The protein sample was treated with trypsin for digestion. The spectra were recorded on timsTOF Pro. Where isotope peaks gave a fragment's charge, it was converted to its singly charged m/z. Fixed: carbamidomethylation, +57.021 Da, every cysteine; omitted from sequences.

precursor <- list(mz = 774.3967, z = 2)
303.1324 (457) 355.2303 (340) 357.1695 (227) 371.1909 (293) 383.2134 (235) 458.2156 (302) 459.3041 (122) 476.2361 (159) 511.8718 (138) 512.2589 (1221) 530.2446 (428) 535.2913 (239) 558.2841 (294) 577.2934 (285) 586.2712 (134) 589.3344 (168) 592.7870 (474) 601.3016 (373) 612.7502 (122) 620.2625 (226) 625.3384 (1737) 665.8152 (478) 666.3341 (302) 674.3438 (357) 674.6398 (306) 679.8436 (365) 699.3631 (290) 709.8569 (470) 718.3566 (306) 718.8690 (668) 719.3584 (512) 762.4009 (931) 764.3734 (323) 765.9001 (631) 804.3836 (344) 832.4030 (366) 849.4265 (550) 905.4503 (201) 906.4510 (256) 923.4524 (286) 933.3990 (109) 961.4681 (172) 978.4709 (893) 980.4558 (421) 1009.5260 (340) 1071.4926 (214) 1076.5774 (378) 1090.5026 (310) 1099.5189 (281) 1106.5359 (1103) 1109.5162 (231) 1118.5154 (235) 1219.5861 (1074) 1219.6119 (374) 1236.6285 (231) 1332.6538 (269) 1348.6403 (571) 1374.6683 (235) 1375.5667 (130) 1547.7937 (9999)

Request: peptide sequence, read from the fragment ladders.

The precursor ion (m/z 774.3967, charge 2+) has a neutral mass of 1546.779 Da.

We read the y series from the C-terminus, starting from water plus a proton (19.018):
y 383.2134: +364.1956 = an unresolved gap
y 512.2589: +129.0455 = E
y 625.3384: +113.0795 = L/I
y 762.4009: +137.0625 = H
y 849.4265: +87.0256 = S
y 978.4709: +129.0444 = E
y 1106.5359: +128.0650 = Q
y 1219.6119: +113.0760 = L/I
Intact peptide (MH+) less the final y ion: 328.17 = an unresolved gap

b series read N-terminus first; origin at a proton (1.007):
b 699.3631: +698.3558 = an unresolved gap
b 923.4524: +224.0893 = a gap that could be H + S
b 1236.6285: +313.1761 = an unresolved gap
Whole peptide (MH+, less water) minus the last b ion: 293.15 = a gap that could be H + R

From b 1236.6285, y 383.2134 and the neutral mass: 71.05 = A

Together the steps give {328.17}LQESHLEA{293.15}, with each open stretch written as its mass. L is written for L/I.

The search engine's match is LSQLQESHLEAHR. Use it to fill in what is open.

328.17 Da is LSQ, whose residues add up to 328.175.
293.15 Da is HR, whose residues add up to 293.160.
Whole peptide: calculated 1546.785 Da, measured 1546.779.

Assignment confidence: 0.99
Marked peaks:
371.1909,internal LQE
383.2134,y3
512.2589,y4
601.3016,y10-H2O(2+)
625.3384,y5
674.3438,y11(2+)
699.3631,b6
762.4009,y6
832.4030,y7-NH3
849.4265,y7
905.4503,b8-H2O
923.4524,b8
978.4709,y8
1106.5359,y9
1219.5861,b11-NH3
1219.6119,y10
1236.6285,b11
1547.7937,precursor